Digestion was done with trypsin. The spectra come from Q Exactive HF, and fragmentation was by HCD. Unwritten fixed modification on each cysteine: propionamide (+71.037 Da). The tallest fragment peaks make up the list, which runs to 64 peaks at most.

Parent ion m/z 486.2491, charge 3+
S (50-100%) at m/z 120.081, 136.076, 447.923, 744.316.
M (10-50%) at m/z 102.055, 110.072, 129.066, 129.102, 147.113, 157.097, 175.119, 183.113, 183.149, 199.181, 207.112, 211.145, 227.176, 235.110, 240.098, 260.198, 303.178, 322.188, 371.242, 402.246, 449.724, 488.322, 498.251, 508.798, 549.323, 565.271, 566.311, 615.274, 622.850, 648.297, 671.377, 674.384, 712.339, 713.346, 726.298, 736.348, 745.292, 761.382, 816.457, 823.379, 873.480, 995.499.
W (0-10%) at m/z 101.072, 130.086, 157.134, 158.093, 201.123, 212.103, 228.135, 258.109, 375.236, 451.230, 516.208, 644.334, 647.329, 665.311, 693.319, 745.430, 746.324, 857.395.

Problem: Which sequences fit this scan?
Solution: YAINPHLTEDQR
Chance of being right: 90%

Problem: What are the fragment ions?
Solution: y1 (175.119); y2 (303.178); y5 (648.297); y6 (761.382); y7++ (449.724); y8 (995.499); y8++ (498.251); y11++ (647.329); b2 (235.110); y1-NH3 (158.093); a2 (207.112); internal PHLTED (693.319); imm. Q (101.072); imm. E (102.055); imm. H (110.072); imm. Y (136.076)

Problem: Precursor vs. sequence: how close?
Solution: +10.2 ppm, based on a calculated m/z of 486.2442.

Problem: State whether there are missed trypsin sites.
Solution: No site was missed.

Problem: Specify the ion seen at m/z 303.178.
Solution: For m/z 303.178, the assignment is y2: the last 2 residues (QR), charge 1+.

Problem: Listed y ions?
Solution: y1, y2, y5, y6, y7, y8 and y11.